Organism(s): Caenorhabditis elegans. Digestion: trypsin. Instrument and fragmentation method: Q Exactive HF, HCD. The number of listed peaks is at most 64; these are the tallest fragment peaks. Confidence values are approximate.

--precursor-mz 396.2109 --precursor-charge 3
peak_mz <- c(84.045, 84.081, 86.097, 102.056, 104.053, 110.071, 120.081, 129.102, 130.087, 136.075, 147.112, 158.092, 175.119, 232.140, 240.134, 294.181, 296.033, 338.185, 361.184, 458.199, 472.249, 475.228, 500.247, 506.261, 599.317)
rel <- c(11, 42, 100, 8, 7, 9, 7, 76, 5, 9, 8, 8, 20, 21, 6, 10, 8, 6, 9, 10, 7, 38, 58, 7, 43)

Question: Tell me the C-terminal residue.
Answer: Arginine, i.e. R.

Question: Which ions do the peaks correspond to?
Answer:
m/z 175.119: y1
m/z 232.140: y2
m/z 361.184: y3
m/z 475.228: y4
m/z 500.247: b4
m/z 599.317: b5
m/z 158.092: y1-NH3
m/z 458.199: y4-NH3
m/z 120.081: b2-NH3++
m/z 472.249: a4
m/z 84.045: immonium E-H2O
m/z 86.097: immonium L/I
m/z 102.056: immonium E

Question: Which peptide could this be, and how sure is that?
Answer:
1. VRDEVLNEGR: firm